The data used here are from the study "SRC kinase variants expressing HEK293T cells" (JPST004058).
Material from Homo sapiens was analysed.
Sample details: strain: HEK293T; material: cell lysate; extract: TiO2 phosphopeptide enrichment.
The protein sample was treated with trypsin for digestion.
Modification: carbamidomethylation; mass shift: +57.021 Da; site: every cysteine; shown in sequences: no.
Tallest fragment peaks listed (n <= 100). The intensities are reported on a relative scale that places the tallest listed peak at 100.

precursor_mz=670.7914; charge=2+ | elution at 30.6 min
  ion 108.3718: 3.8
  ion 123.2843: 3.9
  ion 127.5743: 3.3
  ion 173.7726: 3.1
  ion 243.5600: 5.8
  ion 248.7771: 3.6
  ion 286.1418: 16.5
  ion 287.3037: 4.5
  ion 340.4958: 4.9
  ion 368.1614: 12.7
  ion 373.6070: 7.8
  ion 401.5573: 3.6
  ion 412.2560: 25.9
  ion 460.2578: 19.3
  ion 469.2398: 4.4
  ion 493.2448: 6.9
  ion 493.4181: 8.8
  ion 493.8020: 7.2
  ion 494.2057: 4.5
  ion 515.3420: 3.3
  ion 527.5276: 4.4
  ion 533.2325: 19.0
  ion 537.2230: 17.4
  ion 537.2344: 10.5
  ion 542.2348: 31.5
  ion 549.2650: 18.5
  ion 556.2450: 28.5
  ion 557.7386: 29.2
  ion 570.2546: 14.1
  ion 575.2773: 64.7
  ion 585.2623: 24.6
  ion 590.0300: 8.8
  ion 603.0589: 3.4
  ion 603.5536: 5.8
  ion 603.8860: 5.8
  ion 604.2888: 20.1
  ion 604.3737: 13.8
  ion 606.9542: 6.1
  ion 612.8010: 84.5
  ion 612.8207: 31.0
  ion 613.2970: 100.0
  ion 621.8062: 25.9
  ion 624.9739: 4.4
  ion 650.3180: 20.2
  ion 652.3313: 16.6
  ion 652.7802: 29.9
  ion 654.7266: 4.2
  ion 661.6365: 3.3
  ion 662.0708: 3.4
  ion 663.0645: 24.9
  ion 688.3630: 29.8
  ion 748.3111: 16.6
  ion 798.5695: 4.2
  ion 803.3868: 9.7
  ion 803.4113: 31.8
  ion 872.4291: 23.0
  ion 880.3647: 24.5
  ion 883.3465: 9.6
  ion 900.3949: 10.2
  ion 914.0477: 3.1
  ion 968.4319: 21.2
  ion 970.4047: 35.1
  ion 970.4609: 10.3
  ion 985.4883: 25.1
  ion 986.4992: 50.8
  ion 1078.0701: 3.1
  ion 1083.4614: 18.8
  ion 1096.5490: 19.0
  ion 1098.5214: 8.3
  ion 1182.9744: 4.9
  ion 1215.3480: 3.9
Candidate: EQIS(ph)DIDDAVR - 99%
Modifications: phosphorylation on S4
Formula: C51H86N15O25P
Calculated mass: 1339.5657 Da
Precursor mass error: +1.9 ppm
Explained intensity: 25%
Cleavages seen: 6 of 10
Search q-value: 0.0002
Neutral mass: 1339.568 Da
Fragment annotation: 286.1418 is internal DAV, 460.2578 is y4, 493.2448 is y9-H3PO4²⁺, 533.2325 is y9-H2O²⁺, 542.2348 is y9²⁺, 575.2773 is y5, 621.8062 is prec-H3PO4²⁺, 688.3630 is y6, 803.3868 is y7, 970.4047 is y8, 985.4883 is y9-H3PO4, 1083.4614 is y9